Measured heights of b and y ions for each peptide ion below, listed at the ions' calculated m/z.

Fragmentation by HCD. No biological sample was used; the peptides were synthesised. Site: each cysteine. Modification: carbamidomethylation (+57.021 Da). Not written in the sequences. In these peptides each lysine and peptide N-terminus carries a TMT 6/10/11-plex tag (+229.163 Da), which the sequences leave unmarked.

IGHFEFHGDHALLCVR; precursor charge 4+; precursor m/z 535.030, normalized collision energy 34
> 175.119		20 y1+
> 269.171		45 b3++
> 274.155		3 y4++
> 274.187		7 y2+
> 342.705		19 b4++
> 343.254		8 b1+
> 366.529		2 b7+++
> 400.276		56 b2+
> 407.226		38 b5++
> 423.879		12 b9+++
> 434.218		48 y3+
> 434.745		16 y7++
> 442.224		5 y11+++
> 469.565		60 b10+++
> 480.761		9 b6++
> 493.244		31 b11+++
> 520.769		10 y9++
> 530.939		6 b12+++
> 534.261		9 y13+++
> 537.335		81 b3+
> 547.302		94 y4+
> 549.290		14 b7++
> 568.633		2 b13+++
> 577.801		9 b8++
> 589.298		35 y10++
> 598.955		3 y15+++
> 635.314		75 b9++
> 660.386		100 y5+
> 662.833		24 y11++
> 684.403		5 b4+
> 703.844		27 b10++
> 727.354		15 y12++
> 731.423		59 y6+
> 739.362		12 b11++
> 795.904		3 b12++
> 800.888		15 y13++
> 813.446		14 b5+
> 868.482		15 y7+
> 960.514		9 b6+
> 983.509		5 y8+
> 1040.531		15 y9+
> 1269.621		2 b9+

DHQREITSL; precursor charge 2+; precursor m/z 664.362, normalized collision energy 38
> 110.071		4 immonium H
> 132.102		5 y1+
> 219.134		19 y2+
> 320.182		5 y3+
> 345.197		100 b1+
> 383.712		23 b4++
> 448.233		47 b5++
> 482.256		36 b2+
> 492.267		2 y8++
> 504.775		24 b6++
> 555.299		23 b7++
> 598.815		29 b8++
> 610.315		14 b3+
> 718.409		7 y6+
> 766.416		2 b4+
> 846.468		8 y7+
> 895.458		2 b5+
> 983.527		65 y8+
> 1008.542		2 b6+
> 1109.590		1 b7+

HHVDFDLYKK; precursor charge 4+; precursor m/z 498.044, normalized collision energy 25
> 184.118		1 b1++
> 252.648		88 b2++
> 302.182		23 b3++
> 359.695		84 b4++
> 367.229		100 b1+
> 367.270		12 y2++
> 376.276		15 y1+
> 433.230		5 b5++
> 448.802		43 y3++
> 490.743		34 b6++
> 504.288		76 b2+
> 505.344		70 y4++

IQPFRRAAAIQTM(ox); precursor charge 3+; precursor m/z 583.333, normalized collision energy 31
> 166.053		100 y1+
> 267.101		83 y2+
> 343.254		13 b1+
> 395.159		6 y3+
> 436.271		11 b5++
> 471.313		11 b2+
> 514.322		30 b6++
> 549.840		9 b7++
> 585.359		9 b8++
> 620.877		19 b9++
> 677.419		28 b10++
> 741.449		62 b11++
> 791.973		17 b12++

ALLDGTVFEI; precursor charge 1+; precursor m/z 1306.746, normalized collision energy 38
> 301.207		93 b1+
> 408.213		1 y3+
> 414.291		94 b2+
> 527.375		36 b3+
> 642.402		100 b4+
> 699.424		38 b5+
> 800.472		55 b6+
> 899.540		16 b7+
> 1046.608		7 b8+
> 1175.651		3 b9+

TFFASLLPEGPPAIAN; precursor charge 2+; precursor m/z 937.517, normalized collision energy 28
> 133.061		1 y1+
> 204.098		2 y2+
> 317.182		2 y3+
> 485.272		2 y5+
> 582.325		18 y6+
> 625.355		3 b3+
> 639.346		9 y7+
> 696.392		5 b4+
> 783.424		7 b5+
> 865.441		39 y9+
> 896.508		28 b6+
> 978.525		3 y10+
> 1009.592		100 b7+
> 1235.687		12 b9+
> 1292.709		22 b10+
> 1557.851		1 b13+

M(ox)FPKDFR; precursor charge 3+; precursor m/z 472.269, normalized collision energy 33
> 175.119		11 y1+
> 322.187		100 y2+
> 377.206		2 b1+
> 446.266		3 y5++
> 489.796		2 b4++
> 519.800		3 y6++
> 547.309		23 b5++

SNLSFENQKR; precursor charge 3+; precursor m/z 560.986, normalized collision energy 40
> 175.119		100 y1+
> 266.692		3 y2++
> 317.202		12 b1+
> 330.721		3 y3++
> 387.743		27 y4++
> 431.245		42 b2+
> 452.264		4 y5++
> 525.798		5 y6++
> 544.329		33 b3+
> 569.314		11 y7++
> 625.856		9 y8++
> 631.361		45 b4+
> 682.878		8 y9++
> 778.430		19 b5+
> 903.521		5 y5+
> 907.472		15 b6+
> 1021.515		8 b7+
> 1050.589		8 y6+
> 1137.621		13 y7+